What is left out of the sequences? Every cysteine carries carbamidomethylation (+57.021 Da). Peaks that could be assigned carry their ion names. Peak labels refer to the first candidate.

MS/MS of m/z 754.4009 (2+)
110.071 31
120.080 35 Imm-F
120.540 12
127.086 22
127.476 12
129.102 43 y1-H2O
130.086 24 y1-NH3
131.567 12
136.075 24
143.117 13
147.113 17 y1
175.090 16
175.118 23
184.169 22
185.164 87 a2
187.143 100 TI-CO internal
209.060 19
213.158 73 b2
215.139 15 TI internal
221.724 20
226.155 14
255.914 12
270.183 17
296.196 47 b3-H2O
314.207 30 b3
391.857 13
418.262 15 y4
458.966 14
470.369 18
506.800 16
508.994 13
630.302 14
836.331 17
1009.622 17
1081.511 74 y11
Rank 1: LVTIGGDDTAFSALK
Confidence in the match: 0.90
Mods: none; Formula: C67H110N16O23; Intensity explained: 59%; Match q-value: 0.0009; Protein: Pyrophosphate--fructose 6-phosphate 1-phosphotransferase (pfp, A0A0K2GGX4); Location: 104-118; Species: Nitrospira moscoviensis; Observed mass: 1506.787 Da; Order not shown by the fragments: L1-V2, G5-F11, S12-L14

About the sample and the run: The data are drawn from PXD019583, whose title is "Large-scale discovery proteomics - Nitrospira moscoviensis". Sampled organism(s): Nitrospira moscoviensis. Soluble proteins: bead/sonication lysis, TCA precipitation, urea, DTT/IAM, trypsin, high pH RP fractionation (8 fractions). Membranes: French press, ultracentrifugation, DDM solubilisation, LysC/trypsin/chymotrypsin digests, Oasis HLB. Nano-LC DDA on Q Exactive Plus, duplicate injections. Experimental condition: run type: fraction series; strain: M-1; genome: NZ_CP011801.1; material: cells; medium: NOB mineral salts medium with nitrite; setting: membrane bioreactor, steady state; extract: soluble protein fraction, high pH reversed-phase fractionated; fraction: high pH fraction 8. The proteins underwent trypsin digestion.